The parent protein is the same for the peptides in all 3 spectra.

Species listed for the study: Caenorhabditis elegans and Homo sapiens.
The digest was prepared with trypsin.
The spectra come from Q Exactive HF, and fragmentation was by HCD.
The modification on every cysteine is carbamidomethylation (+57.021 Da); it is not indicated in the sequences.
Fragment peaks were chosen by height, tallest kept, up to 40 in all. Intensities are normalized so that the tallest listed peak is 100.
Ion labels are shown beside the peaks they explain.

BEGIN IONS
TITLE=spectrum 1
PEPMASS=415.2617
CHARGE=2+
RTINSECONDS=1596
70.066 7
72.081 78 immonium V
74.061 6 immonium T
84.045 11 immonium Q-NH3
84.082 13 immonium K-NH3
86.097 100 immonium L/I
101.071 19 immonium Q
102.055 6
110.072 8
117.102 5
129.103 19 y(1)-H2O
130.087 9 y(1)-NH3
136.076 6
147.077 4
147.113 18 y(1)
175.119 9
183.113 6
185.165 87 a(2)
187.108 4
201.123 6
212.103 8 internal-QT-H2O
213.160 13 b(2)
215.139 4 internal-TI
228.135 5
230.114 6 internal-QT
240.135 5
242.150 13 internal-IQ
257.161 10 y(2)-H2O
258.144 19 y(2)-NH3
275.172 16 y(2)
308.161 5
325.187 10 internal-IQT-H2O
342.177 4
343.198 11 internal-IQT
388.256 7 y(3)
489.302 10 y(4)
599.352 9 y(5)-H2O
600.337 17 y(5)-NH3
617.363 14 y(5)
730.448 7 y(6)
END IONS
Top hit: VIQTIQK - 99%

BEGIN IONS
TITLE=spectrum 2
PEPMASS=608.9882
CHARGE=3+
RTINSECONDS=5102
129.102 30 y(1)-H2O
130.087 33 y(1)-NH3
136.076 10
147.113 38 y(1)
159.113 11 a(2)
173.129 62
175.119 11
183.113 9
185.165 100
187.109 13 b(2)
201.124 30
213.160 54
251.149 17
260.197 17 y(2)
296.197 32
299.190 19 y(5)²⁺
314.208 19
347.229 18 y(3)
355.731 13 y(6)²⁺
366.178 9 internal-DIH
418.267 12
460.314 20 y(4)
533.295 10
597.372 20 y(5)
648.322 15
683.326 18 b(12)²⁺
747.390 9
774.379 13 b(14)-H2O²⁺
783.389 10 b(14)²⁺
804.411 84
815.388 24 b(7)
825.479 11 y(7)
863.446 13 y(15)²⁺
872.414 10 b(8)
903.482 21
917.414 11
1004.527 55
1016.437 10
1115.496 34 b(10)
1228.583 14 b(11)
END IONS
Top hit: VSIRDEDGQDIHLSLK - 99%
Probable second peptide in the scan: LVTVGVDDSAIK, charge 2, m/z 608.84; its peaks: b(2) 213.160, b(3) 314.208, y(4) 418.267, y(5) 533.295, y(6) 648.322, y(7) 747.390, y(8) 804.411, y(9) 903.482, y(10) 1004.527

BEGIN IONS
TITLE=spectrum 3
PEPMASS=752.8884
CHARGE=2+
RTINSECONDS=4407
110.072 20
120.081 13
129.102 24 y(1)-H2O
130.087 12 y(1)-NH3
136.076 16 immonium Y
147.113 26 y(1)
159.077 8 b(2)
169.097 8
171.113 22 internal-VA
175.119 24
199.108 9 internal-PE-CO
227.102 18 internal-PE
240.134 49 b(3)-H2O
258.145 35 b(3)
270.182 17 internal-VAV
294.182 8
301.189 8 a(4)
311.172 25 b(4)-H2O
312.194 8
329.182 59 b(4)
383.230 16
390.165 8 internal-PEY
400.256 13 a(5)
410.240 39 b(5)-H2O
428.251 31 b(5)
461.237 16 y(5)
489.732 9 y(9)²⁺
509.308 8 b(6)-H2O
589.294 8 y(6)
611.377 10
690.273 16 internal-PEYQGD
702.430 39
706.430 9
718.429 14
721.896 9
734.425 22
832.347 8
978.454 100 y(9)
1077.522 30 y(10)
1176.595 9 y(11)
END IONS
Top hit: GTVAVVPEYQGDAAK - 99%

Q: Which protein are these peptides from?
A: Calponin-homology (CH) domain-containing protein (fln-1, U4PBJ9, Caenorhabditis elegans).